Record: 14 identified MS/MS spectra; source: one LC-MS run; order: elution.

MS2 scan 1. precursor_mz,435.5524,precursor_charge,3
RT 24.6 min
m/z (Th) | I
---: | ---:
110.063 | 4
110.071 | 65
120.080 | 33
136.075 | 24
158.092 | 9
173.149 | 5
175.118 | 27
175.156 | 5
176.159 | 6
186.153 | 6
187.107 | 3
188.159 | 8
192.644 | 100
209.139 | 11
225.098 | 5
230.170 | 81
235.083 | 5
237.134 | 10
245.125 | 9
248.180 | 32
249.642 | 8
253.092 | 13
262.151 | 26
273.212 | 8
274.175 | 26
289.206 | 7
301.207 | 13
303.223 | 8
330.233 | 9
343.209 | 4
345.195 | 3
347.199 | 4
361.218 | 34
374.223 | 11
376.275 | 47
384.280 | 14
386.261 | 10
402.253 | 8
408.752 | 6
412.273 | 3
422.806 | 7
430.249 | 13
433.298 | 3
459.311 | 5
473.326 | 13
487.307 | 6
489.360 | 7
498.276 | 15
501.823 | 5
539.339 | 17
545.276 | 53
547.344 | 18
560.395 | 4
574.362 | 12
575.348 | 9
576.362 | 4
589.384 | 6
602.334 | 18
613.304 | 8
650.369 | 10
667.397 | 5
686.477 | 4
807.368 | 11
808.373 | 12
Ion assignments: 175.118 y1+; 262.151 y2+; 361.218 y3+; 498.276 y4+; 249.642 y4++; 613.304 y5+; 301.207 b1+; 430.249 b2+; 545.276 b3+; 807.368 b5+; 158.092 y1-NH3+; 245.125 y2-NH3+; 343.209 y3-H2O+; 273.212 a1+; 402.253 a2+; 110.071 Imm-H; 120.080 Imm-F; 230.170 whole tag
Top candidate: [+229.1629]-AEDFDHVSR, 0.99

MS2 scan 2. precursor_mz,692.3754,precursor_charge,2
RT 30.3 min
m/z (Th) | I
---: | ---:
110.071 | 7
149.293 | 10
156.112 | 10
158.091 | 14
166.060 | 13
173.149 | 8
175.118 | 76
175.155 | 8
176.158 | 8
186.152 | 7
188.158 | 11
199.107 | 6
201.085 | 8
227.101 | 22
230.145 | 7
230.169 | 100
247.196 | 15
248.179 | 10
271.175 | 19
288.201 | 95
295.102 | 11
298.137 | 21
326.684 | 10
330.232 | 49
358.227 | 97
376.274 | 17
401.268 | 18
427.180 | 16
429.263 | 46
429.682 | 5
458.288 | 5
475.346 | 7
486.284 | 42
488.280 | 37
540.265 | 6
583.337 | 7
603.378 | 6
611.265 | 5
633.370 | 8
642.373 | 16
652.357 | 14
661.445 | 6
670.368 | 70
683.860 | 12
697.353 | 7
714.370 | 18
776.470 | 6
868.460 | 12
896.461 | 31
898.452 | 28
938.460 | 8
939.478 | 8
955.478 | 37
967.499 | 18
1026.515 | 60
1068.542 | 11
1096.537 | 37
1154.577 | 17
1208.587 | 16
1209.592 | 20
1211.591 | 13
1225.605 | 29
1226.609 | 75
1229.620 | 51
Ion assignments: 175.118 y1+; 288.201 y2+; 488.280 y4+; 714.370 y6+; 898.452 y8+; 955.478 y9+; 1026.515 y10+; 358.227 b1+; 429.263 b2+; 486.284 b3+; 583.337 b4+; 670.368 b5+; 896.461 b7+; 967.499 b8+; 1096.537 b9+; 158.091 y1-NH3+; 271.175 y2-NH3+; 697.353 y6-NH3+; 938.460 y9-NH3+; 652.357 b5-H2O+; 330.232 a1+; 401.268 a2+; 458.288 a3+; 642.373 a5+; 1068.542 a9+; 683.860 precursor-NH3++; 199.107 PE-CO internal; 201.085 EA internal; 227.101 PE internal; 298.137 PEA internal; 427.180 PEAE internal; 540.265 PEAEL internal; 611.265 PSPEAE internal; 230.169 whole tag
Top candidate: [+229.1629]-QAGPSPEAELR, 0.99

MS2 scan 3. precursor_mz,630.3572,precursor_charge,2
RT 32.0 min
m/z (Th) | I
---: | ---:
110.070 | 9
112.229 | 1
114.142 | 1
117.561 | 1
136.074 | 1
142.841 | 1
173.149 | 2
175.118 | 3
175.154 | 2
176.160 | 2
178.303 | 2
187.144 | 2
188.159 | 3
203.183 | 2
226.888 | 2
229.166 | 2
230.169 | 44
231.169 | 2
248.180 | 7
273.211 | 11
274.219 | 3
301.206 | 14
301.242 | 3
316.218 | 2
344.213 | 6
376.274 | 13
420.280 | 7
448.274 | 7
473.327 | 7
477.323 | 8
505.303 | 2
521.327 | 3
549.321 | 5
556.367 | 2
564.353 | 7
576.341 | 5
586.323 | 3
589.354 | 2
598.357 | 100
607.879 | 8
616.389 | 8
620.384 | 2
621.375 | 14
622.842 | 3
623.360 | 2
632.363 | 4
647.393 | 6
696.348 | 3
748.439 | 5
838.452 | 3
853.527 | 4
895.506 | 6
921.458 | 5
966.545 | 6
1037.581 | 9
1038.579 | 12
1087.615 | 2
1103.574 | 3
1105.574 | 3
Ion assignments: 376.274 y1+; 477.323 y2+; 564.353 y3+; 301.206 b1+; 448.274 b2+; 549.321 b3+; 647.393 y4-CH4SO+; 748.439 y5-CH4SO+; 895.506 y6-CH4SO+; 273.211 a1+; 420.280 a2+; 521.327 a3+; 598.357 precursor-CH4SO++; 230.169 whole tag
Top candidate: [+229.1629]-AFTM[+15.9949]STK[+229.1629], 0.99

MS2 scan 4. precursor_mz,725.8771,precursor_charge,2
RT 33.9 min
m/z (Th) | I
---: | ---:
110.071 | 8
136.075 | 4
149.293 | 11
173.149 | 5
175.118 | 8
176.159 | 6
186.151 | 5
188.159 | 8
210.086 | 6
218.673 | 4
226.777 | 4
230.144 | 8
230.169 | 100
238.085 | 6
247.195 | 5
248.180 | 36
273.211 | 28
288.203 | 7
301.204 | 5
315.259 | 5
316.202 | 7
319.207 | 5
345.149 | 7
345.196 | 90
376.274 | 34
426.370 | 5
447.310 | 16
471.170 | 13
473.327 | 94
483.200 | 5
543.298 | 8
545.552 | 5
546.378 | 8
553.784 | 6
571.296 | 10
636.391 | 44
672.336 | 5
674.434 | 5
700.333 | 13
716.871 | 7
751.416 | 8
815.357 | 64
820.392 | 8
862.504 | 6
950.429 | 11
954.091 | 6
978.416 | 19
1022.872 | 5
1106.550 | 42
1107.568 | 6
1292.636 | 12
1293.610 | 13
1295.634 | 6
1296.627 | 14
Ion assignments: 376.274 y1+; 473.327 y2+; 636.391 y3+; 751.416 y4+; 1106.550 y7+; 553.784 y7++; 345.196 b1+; 571.296 b3+; 700.333 b4+; 815.357 b5+; 978.416 b6+; 543.298 a3+; 672.336 a4+; 950.429 a6+; 716.871 precursor-H2O++; 471.170 PEED internal; 136.075 Imm-Y; 230.169 whole tag
Top candidate: [+229.1629]-DPEEDYPK[+229.1629], 0.99

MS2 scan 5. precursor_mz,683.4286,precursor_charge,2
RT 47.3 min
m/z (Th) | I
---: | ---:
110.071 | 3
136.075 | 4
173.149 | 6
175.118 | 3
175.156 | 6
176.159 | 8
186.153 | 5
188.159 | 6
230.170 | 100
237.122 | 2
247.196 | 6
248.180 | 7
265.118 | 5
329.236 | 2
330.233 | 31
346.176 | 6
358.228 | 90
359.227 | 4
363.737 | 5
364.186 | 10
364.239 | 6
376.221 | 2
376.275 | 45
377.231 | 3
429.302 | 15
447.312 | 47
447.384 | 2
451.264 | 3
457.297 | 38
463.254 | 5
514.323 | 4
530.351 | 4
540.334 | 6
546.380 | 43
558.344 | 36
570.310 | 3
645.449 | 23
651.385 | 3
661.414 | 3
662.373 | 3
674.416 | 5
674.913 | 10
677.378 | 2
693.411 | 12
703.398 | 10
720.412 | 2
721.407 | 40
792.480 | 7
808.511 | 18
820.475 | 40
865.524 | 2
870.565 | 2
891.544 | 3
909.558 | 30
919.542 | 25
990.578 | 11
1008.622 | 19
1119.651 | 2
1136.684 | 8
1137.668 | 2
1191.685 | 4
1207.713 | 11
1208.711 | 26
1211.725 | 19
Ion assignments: 376.275 y1+; 447.312 y2+; 546.380 y3+; 645.449 y4+; 808.511 y5+; 909.558 y6+; 1008.622 y7+; 358.228 b1+; 457.297 b2+; 558.344 b3+; 721.407 b4+; 820.475 b5+; 919.542 b6+; 990.578 b7+; 891.544 y6-H2O+; 540.334 b3-H2O+; 703.398 b4-H2O+; 330.233 a1+; 429.302 a2+; 530.351 a3+; 693.411 a4+; 792.480 a5+; 674.416 precursor-H2O++; 674.913 precursor-NH3++; 237.122 TY-CO internal; 265.118 TY internal; 346.176 VTY-H2O internal; 364.186 VTY internal; 463.254 VTYV internal; 136.075 Imm-Y; 230.170 whole tag
Top candidate: [+229.1629]-QVTYVVAK[+229.1629], 0.99

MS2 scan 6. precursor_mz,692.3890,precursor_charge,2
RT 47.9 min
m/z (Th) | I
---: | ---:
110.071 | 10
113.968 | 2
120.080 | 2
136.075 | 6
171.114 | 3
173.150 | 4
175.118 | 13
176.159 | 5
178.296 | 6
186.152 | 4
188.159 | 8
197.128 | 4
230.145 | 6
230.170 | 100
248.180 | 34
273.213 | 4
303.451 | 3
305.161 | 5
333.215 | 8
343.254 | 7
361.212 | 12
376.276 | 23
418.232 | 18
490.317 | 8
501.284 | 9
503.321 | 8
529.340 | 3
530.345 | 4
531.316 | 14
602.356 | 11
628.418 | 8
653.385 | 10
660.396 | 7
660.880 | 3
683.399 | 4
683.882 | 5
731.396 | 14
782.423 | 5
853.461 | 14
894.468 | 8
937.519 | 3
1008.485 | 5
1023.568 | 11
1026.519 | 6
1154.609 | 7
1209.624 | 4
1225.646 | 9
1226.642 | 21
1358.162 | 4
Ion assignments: 376.276 y1+; 490.317 y2+; 653.385 y3+; 782.423 y4+; 853.461 y5+; 1023.568 y7+; 361.212 b1+; 418.232 b2+; 531.316 b3+; 602.356 b4+; 731.396 b5+; 894.468 b6+; 333.215 a1+; 503.321 a3+; 683.882 precursor-NH3++; 136.075 Imm-Y; 230.170 whole tag
Top candidate: [+229.1629]-MGIAEYNK[+229.1629], 0.99

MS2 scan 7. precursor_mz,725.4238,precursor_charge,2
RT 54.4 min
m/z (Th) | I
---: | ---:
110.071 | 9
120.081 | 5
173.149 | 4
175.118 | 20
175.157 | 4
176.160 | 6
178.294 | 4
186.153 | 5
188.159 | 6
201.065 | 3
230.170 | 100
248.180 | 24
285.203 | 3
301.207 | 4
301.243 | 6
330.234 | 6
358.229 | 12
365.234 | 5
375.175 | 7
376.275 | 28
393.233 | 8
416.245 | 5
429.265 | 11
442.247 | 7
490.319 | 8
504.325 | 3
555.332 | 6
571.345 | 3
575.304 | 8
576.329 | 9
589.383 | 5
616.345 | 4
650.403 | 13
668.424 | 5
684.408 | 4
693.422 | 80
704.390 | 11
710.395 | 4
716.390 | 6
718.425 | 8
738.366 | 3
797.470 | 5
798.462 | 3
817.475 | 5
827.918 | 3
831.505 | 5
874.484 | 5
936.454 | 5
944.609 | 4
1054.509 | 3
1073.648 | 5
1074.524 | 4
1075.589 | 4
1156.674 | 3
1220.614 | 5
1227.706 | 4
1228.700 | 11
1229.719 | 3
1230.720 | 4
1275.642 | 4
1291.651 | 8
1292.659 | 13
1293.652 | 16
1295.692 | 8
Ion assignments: 376.275 y1+; 490.319 y2+; 589.383 y3+; 718.425 y4+; 831.505 y5+; 944.609 y6+; 1073.648 y7+; 442.247 b2-CH4SO+; 555.332 b3-CH4SO+; 693.422 precursor-CH4SO++; 230.170 whole tag
Top candidate: [+229.1629]-M[+15.9949]ELLEVNK[+229.1629], 0.90

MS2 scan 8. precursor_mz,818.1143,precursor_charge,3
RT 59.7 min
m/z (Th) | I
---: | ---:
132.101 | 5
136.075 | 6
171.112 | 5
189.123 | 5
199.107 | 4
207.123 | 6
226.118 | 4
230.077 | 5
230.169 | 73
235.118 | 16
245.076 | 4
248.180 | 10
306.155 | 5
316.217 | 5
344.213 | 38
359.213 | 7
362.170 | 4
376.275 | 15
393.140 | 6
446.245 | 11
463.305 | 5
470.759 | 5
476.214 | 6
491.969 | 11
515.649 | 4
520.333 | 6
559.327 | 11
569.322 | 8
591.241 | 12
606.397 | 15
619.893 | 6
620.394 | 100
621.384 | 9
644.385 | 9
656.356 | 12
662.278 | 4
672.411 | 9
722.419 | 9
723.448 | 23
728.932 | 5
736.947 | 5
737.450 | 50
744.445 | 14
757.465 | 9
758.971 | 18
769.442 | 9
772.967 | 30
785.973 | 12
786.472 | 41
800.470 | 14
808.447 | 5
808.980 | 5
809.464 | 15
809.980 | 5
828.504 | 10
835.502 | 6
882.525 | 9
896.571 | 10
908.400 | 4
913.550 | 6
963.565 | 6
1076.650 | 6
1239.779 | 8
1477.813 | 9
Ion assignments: 132.101 y1+; 189.123 y2+; 908.400 y8+; 344.213 b1+; 569.322 b3+; 656.356 b4+; 769.442 b5+; 882.525 b6+; 1239.779 b7+; 620.394 b7++; 737.450 b9++; 772.967 b10++; 171.112 y2-H2O+; 728.932 b9-NH3++; 316.217 a1+; 306.155 PHA internal; 362.170 PTY internal; 393.140 YND internal; 476.214 PTYN internal; 591.241 PTYND internal; 896.571 PQSILK[+229.1629] internal; 136.075 Imm-Y; 230.169 whole tag
Top candidate: [+229.1629]-NPQSILK[+229.1629]PHAPTYNDEGL, 0.99

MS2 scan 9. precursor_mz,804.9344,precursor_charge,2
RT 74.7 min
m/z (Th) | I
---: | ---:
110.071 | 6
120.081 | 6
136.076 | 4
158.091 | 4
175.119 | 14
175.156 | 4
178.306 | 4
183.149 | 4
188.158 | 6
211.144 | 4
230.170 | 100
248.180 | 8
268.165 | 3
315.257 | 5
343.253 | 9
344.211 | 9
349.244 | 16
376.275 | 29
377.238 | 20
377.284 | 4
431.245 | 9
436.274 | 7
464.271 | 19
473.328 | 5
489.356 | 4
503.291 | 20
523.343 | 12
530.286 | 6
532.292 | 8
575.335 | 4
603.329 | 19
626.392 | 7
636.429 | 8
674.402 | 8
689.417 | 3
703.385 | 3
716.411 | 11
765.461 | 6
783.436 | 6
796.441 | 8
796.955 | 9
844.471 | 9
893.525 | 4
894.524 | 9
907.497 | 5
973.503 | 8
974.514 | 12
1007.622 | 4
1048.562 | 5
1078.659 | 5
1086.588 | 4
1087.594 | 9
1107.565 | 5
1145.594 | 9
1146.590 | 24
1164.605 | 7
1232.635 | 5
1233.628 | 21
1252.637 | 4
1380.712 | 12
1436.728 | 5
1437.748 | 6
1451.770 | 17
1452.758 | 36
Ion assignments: 175.119 y1+; 503.291 y5+; 1145.594 y11+; 1232.635 y12+; 377.238 b1+; 464.271 b2+; 674.402 b4+; 158.091 y1-NH3+; 349.244 a1+; 436.274 a2+; 120.081 Imm-F; 230.170 whole tag
Top candidate: [+229.1629]-FSPLMTAEGLGTR, 0.99

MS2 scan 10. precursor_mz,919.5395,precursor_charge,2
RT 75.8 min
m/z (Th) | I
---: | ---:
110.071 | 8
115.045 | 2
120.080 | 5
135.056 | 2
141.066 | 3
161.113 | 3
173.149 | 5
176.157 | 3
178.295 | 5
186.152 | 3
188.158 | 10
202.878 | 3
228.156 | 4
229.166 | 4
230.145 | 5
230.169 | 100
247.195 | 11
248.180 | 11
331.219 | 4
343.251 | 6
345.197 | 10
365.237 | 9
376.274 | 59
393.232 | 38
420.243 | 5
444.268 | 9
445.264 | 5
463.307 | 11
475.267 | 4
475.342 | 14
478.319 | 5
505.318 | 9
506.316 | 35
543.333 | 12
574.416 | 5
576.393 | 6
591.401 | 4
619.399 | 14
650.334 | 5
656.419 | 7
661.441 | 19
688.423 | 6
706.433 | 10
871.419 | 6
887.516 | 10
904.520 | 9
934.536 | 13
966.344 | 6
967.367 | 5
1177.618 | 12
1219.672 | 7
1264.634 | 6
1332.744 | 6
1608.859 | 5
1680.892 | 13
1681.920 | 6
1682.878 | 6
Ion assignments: 376.274 y1+; 475.342 y2+; 574.416 y3+; 661.441 y4+; 904.520 y6+; 1219.672 y9+; 1332.744 y10+; 393.232 b1+; 506.316 b2+; 619.399 b3+; 706.433 b4+; 934.536 b6+; 1177.618 b8+; 887.516 y6-NH3+; 688.423 b4-H2O+; 365.237 a1+; 478.319 a2+; 591.401 a3+; 230.169 whole tag
Top candidate: [+229.1629]-YIISLDQDSVVK[+229.1629], 0.99

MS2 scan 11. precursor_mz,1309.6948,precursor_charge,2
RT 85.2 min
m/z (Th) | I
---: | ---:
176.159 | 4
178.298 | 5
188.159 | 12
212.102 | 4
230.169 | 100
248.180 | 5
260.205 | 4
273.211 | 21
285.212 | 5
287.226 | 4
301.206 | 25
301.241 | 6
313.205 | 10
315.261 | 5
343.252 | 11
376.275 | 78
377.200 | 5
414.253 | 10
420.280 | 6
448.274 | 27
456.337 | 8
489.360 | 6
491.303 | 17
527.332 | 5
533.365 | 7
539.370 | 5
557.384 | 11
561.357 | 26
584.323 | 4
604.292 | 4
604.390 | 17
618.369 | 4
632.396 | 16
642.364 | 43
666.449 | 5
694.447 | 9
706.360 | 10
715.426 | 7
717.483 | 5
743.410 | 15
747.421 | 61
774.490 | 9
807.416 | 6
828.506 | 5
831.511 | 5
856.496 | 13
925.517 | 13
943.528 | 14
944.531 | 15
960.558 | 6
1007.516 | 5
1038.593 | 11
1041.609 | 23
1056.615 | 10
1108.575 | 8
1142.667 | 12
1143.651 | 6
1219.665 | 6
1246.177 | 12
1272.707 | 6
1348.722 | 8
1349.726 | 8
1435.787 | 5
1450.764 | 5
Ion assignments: 376.275 y1+; 491.303 y2+; 604.390 y3+; 717.483 y4+; 774.490 y5+; 377.200 b1+; 706.360 b4+; 807.416 b5+; 1007.516 b7+; 1041.609 y8-CH4SO+; 1142.667 y9-CH4SO+; 414.253 b2-CH4SO+; 642.364 b4-CH4SO+; 743.410 b5-CH4SO+; 856.496 b6-CH4SO+; 943.528 b7-CH4SO+; 1056.615 b8-CH4SO+; 1348.722 b10-CH4SO+; 230.169 whole tag; 944.531 b7-CH4SO+ 13C; 1349.726 b10-CH4SO+ 13C
Top candidate: [+229.1629]-M[+15.9949]TLDTLSIYETPSM[+15.9949]GLLDK[+229.1629], 0.99

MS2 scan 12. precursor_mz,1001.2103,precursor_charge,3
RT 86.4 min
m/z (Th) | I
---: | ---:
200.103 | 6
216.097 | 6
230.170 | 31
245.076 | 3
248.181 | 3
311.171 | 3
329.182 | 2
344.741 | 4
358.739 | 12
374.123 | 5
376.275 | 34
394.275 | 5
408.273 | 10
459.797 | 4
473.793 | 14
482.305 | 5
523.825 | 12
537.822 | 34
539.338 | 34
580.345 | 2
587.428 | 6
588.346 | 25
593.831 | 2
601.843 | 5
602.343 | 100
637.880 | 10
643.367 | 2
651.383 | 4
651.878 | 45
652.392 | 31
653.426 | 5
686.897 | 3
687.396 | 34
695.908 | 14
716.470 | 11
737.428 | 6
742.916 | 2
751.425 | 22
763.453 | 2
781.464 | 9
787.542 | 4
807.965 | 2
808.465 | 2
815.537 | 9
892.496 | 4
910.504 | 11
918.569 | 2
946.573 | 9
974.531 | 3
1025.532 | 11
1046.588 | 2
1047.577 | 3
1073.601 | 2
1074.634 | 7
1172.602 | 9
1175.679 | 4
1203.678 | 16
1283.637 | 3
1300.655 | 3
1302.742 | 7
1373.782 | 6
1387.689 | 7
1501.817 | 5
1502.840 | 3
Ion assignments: 376.275 y1+; 539.338 y2+; 781.464 y4+; 910.504 y5+; 1025.532 y6+; 1172.602 y7+; 1300.655 y8+; 1387.689 y9+; 587.428 b1+; 716.470 b2+; 358.739 b2++; 815.537 b3+; 408.273 b3++; 946.573 b4+; 473.793 b4++; 1074.634 b5+; 537.822 b5++; 1203.678 b6+; 602.343 b6++; 1302.742 b7+; 651.878 b7++; 1373.782 b8+; 687.396 b8++; 751.425 b9++; 807.965 b10++; 763.453 y4-H2O+; 892.496 y5-H2O+; 1283.637 y8-NH3+; 593.831 b6-NH3++; 643.367 b7-NH3++; 742.916 b9-NH3++; 787.542 a3+; 1175.679 a6+; 200.103 AQ internal; 216.097 SQ internal; 245.076 DE internal; 311.171 QLS-H2O internal; 329.182 QLS internal; 230.170 whole tag; 808.465 b10++ 13C
Top candidate: [+229.1629]-K[+229.1629]EVMQEVAQLSQFDEELYK[+229.1629], 0.99

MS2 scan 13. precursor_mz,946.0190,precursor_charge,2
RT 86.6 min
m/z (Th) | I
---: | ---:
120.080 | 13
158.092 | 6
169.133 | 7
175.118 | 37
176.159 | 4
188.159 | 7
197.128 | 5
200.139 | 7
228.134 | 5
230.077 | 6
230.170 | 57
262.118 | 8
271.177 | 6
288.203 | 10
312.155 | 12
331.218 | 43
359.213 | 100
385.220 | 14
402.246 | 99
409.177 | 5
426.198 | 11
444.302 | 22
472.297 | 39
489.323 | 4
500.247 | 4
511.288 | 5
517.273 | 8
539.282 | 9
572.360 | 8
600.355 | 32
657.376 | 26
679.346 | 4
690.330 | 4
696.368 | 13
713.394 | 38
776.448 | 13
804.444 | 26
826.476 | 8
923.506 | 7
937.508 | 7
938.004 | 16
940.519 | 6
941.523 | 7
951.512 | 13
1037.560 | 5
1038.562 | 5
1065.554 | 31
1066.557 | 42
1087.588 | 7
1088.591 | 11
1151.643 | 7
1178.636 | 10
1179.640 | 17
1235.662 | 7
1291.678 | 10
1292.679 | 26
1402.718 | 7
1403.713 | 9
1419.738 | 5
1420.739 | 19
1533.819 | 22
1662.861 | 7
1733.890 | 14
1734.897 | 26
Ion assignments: 175.118 y1+; 288.203 y2+; 402.246 y3+; 517.273 y4+; 713.394 y6+; 826.476 y7+; 940.519 y8+; 1087.588 y9+; 1291.678 y11+; 1419.738 y12+; 359.213 b1+; 472.297 b2+; 600.355 b3+; 657.376 b4+; 804.444 b5+; 951.512 b6+; 1065.554 b7+; 1178.636 b8+; 158.092 y1-NH3+; 271.177 y2-NH3+; 385.220 y3-NH3+; 500.247 y4-NH3+; 696.368 y6-NH3+; 1402.718 y12-NH3+; 331.218 a1+; 444.302 a2+; 572.360 a3+; 776.448 a5+; 1037.560 a7+; 937.508 precursor-NH3++; 169.133 PV-CO internal; 197.128 PV internal; 200.139 NI-CO internal; 228.134 NI internal; 230.077 DN internal; 262.118 FN internal; 312.155 PVD internal; 426.198 PVDN internal; 539.282 PVDNL internal; 120.080 Imm-F; 230.170 whole tag; 938.004 precursor-NH3++ 13C; 941.523 y8+ 13C; 1038.562 a7+ 13C; 1403.713 y12-NH3+ 13C
Top candidate: [+229.1629]-EIQGFFNIPVDNLR, 0.99

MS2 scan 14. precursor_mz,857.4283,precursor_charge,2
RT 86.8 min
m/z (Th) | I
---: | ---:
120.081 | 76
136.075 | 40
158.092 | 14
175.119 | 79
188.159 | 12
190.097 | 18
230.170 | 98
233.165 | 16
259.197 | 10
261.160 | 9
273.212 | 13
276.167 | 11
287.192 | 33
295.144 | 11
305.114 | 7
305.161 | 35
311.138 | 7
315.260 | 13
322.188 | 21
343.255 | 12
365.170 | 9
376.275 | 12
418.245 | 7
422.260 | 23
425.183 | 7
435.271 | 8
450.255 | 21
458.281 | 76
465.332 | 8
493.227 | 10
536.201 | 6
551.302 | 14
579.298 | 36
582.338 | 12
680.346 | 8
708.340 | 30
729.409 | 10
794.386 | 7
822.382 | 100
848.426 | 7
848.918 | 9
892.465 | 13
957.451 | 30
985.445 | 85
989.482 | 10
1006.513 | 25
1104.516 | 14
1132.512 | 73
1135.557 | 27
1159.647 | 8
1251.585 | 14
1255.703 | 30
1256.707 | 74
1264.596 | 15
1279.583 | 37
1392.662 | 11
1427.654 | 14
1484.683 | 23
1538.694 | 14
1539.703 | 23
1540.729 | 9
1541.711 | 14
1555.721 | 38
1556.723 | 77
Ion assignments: 175.119 y1+; 322.188 y2+; 435.271 y3+; 582.338 y4+; 729.409 y5+; 892.465 y6+; 1006.513 y7+; 1135.557 y8+; 1264.596 y9+; 1427.654 y10+; 287.192 b1+; 450.255 b2+; 579.298 b3+; 708.340 b4+; 822.382 b5+; 985.445 b6+; 1132.512 b7+; 1279.583 b8+; 1392.662 b9+; 158.092 y1-NH3+; 305.161 y2-NH3+; 418.245 y3-NH3+; 989.482 y7-NH3+; 259.197 a1+; 422.260 a2+; 551.302 a3+; 680.346 a4+; 794.386 a5+; 957.451 a6+; 1104.516 a7+; 1251.585 a8+; 848.426 precursor-H2O++; 848.918 precursor-NH3++; 233.165 FI-CO internal; 261.160 FI internal; 295.144 FF internal; 311.138 YF internal; 425.183 NYF internal; 536.201 YEEN internal; 120.081 Imm-F; 136.075 Imm-Y; 230.170 whole tag
Top candidate: [+229.1629]-GYEENYFFIFR, 0.99

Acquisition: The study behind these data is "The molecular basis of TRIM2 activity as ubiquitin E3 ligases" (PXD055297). The study's record names Homo sapiens and Mus musculus. The sample: method: TMT isobaric labelling, high pH reversed-phase fractionation, nanoLC-MS/MS DDA; fraction: fraction 3. The proteins were cleaved with trypsin. Peptides were fragmented with HCD.